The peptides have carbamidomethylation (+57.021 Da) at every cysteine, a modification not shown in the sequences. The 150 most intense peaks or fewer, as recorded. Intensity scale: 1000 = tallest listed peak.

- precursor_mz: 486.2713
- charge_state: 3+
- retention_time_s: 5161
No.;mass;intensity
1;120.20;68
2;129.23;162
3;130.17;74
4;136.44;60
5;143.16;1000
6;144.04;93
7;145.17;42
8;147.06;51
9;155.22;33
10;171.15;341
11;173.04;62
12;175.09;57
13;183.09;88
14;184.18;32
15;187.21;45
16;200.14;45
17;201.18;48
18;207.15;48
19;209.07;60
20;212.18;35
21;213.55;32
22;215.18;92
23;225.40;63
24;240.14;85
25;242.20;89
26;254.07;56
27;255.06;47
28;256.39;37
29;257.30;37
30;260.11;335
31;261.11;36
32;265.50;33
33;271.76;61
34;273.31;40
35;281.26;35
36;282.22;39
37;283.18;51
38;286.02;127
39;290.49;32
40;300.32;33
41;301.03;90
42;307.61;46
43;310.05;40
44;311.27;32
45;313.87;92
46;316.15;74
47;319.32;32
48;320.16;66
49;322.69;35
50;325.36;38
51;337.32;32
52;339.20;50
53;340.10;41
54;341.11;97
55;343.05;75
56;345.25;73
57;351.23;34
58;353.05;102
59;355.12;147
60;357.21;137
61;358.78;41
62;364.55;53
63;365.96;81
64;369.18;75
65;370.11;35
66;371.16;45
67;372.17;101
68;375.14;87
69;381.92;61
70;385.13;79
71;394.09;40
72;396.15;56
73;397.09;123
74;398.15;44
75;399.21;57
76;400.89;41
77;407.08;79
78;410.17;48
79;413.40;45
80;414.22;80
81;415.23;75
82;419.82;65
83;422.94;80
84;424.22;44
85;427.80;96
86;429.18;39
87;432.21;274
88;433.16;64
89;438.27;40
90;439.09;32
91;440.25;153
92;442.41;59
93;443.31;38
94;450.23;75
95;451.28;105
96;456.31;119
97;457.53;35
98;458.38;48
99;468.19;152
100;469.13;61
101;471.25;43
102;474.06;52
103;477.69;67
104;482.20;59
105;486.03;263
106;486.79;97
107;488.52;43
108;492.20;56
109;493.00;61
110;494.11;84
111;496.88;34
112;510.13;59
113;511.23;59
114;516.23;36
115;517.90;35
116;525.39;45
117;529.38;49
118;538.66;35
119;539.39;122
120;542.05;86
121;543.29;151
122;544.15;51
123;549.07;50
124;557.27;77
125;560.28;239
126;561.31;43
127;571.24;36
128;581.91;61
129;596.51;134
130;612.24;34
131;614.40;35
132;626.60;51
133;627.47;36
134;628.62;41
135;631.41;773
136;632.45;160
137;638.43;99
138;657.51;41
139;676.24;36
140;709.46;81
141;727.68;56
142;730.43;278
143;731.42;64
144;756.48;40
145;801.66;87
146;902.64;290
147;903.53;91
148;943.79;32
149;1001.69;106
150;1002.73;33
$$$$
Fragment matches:
y1+ +K	147.06
y2+ +L	260.11
y3+ +D	375.14
y4+ +G	432.21
y5+ +Q	560.28
y6+ +A	631.41
y7+ +V	730.43
y7++	365.96
y9+ +TA	902.64
y10+ +V	1001.69
b2+ +GI	171.15
b3+ +A	242.20
b5+ +DV	456.31
y5-NH3+	543.29
b7-H2O+	638.43
b8-H2O+	709.46
b10-H2O++	440.25
a2+	143.16
b4+ or y3-H2O+	357.21
b12++ or y11-H2O++	542.05
y4+ isotope	433.16
y5-NH3+ isotope	544.15
y5+ isotope	561.31
y6+ isotope	632.45
y7+ isotope	731.42
y9+ isotope	903.53
y10+ isotope	1002.73
Top hit: GIADVVTAVAQGDLK
Confidence in the match: almost certain, 99%
Modified residues: none; Elemental formula: C63H109N17O22; Theoretical neutral mass: 1455.7933 Da; Mass error: -0.8 ppm; Backbone bonds with an ion: 11 of 14; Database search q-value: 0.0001; Stretches of unproven order: G1-I2, D4-V5, T7-A8

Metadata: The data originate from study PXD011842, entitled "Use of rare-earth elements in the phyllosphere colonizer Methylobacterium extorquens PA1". The biological material was derived from Methylorubrum extorquens PA1. Sample conditions: strain: PA1; material: bacterial cells; setting: in planta (Arabidopsis thaliana phyllosphere). Digestion enzyme: trypsin. Data were collected with HCD fragmentation on Orbitrap Fusion. Low-resolution MS/MS; allow 0.5 m/z on fragment masses.